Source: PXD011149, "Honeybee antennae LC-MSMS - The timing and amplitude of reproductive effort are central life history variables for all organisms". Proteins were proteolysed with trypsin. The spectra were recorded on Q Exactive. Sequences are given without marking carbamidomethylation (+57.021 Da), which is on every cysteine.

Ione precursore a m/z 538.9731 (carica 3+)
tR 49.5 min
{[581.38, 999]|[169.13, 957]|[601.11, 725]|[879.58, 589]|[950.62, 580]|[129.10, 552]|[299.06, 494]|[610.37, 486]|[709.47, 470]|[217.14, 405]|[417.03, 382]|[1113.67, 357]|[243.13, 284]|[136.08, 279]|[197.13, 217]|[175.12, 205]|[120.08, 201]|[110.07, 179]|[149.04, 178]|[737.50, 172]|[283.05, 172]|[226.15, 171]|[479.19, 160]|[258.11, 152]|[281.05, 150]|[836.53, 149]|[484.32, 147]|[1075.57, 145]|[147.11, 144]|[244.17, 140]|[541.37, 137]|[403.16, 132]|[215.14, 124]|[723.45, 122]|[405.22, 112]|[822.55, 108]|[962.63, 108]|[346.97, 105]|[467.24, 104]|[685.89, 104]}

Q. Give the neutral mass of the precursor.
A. Multiplying (m/z − 1.00728) by 3 gives a neutral mass of 1613.897 Da.

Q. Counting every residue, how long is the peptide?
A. A total of 14 residues.

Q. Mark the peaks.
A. [(175.12, "y1 +R"), (484.32, "y4 +PVL"), (581.38, "y5 +P"), (709.47, "y6 +K"), (822.55, "y7 +I"), (879.58, "y8 +G"), (950.62, "y9 +A"), (1113.67, "y10 +Y"), (685.89, "y12++ +EQ"), (217.14, "a2"), (136.08, "Imm-Y")]

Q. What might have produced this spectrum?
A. LMEQYAGIKPPVLR - high, 99%

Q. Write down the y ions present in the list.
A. y1, y4, y5, y6, y7, y8, y9, y10 and y12.

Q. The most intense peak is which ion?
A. The peak at m/z 581.38 comes from y5, that is, the last 5 residues (PPVLR), charge 1+.

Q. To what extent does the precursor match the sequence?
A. The calculated m/z comes out at 538.9727, for an error of +0.7 ppm.